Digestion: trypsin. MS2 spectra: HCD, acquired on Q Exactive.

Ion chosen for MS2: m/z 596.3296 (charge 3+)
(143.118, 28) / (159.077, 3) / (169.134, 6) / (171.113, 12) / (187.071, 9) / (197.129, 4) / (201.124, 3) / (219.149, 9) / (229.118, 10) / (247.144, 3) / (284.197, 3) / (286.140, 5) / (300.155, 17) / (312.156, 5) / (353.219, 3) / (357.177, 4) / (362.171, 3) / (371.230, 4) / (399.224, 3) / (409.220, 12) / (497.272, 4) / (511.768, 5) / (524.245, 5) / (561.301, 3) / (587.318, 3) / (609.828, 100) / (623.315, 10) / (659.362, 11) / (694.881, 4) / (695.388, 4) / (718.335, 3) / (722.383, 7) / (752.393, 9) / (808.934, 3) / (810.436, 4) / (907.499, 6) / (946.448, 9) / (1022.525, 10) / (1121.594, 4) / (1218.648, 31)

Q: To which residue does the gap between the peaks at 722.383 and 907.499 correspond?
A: The spacing comes out at 185.116. That corresponds to lysine (K) with carbamidomethylation, residue mass 185.116.

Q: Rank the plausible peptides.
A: GLIDAVPVDK[Carbamidomethyl]VVDFSR 90%

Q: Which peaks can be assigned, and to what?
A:
mz,ion
143.12,a_2
159.08,int. DA-CO
169.13,int. VP-CO
171.11,b_2
187.07,int. DA
197.13,int. VP
201.12,int. ID-CO
229.12,int. ID
284.20,b_3
286.14,int. DAV
300.16,int. IDA
312.16,int. PVD
362.17,int. VDF
371.23,a_4
399.22,b_4
409.22,y_3
497.27,int. PVDK[Carbamidomethyl]
511.77,y_8++
524.25,y_4
561.30,y_9++
609.83,y_10++
623.32,y_5
659.36,y_11++
694.88,y_12++
695.39,y_12++ isotope
722.38,y_6
752.39,y_13++
808.93,y_14++
907.50,y_7
1022.53,y_8
1121.59,y_9
1218.65,y_10